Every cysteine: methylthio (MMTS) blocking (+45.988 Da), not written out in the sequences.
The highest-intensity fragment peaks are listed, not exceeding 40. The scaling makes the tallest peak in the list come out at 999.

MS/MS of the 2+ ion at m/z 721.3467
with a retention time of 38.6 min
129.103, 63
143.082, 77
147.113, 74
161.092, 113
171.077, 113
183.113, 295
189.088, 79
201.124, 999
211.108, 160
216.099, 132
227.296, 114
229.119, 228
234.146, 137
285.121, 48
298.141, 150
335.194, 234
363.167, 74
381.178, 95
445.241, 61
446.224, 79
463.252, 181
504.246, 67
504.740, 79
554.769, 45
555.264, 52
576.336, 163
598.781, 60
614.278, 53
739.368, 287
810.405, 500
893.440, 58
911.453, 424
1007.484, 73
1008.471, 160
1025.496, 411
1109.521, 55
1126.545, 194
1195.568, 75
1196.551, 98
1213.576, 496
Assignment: EVSTNTAM(diox)IQTSK, fairly confident
Modified residues: dioxidation on M8; Elemental formula: C57H100N16O25S; Calculated monoisotopic mass: 1440.6766 Da; Share of listed intensity explained: 90%; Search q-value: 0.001; Order not fixed by the main ion series: E1-V2
Identified fragments: 129.10 [y1-H2O], 147.11 [y1], 161.09 [int(ST-CO)], 171.08 [int(ST-H2O)], 189.09 [int(ST)], 201.12 [a2], 211.11 [b2-H2O], 216.10 [int(TN)], 229.12 [b2], 234.15 [y2], 298.14 [b3-H2O], 335.19 [y3], 445.24 [y4-H2O], 446.22 [y4-NH3], 463.25 [y4], 504.25 [y9-H2O^2+], 504.74 [y9-NH3^2+], 554.77 [y10-H2O^2+], 555.26 [y10-NH3^2+], 576.34 [y5], 598.78 [y11-NH3^2+], 614.28 [b6-H2O], 739.37 [y6], 810.41 [y7], 893.44 [y8-H2O], 911.45 [y8], 1007.48 [y9-H2O], 1008.47 [y9-NH3], 1025.50 [y9], 1109.52 [y10-NH3], 1126.55 [y10], 1195.57 [y11-H2O], 1196.55 [y11-NH3], 1213.58 [y11]

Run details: Sampled organism(s): Arabidopsis thaliana. Recorded for this sample: strain: Col-0; material: seedlings, 7-day-old; extract: streptavidin pull-down of biotinylated proteins, on-bead trypsin digest. Digestion: trypsin. Acquired on Orbitrap Exploris 480 with HCD.